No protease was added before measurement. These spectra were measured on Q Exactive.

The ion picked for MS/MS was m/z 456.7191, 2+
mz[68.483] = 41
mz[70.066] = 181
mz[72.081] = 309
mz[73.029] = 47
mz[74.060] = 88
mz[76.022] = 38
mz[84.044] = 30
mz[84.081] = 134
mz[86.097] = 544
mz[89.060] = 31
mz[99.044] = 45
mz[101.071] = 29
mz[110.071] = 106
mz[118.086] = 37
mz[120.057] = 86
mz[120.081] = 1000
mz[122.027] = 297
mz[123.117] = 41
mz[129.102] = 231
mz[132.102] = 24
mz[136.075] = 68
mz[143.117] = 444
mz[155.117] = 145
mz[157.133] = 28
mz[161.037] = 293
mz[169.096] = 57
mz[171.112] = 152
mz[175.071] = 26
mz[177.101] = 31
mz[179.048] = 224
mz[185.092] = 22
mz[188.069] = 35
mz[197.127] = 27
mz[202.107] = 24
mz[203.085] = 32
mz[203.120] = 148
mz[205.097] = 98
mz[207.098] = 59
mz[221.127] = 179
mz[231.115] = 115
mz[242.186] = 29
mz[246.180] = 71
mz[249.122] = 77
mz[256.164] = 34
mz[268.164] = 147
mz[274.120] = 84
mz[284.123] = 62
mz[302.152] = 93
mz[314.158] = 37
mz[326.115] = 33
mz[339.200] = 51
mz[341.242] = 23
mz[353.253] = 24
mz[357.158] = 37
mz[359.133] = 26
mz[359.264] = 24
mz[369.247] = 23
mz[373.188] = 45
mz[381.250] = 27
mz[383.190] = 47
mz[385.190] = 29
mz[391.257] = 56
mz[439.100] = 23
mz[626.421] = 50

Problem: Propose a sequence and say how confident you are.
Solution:
1. VMAALTFGC (confidence 0.98)

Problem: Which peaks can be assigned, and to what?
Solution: V immonium = 72.08, T immonium = 74.06, L/I immonium = 86.10, F immonium = 120.08, y1 = 122.03, y2-H2O = 161.04, FG-CO internal = 177.10, y2 = 179.05, MA internal = 203.09, a2 = 203.12, FG internal = 205.10, TF-CO internal = 221.13, b2 = 231.12, TF internal = 249.12, AAL internal = 256.16, MAA internal = 274.12, b3 = 302.15, y3 = 326.12, b4 = 373.19

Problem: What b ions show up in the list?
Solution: b2, b3 and b4.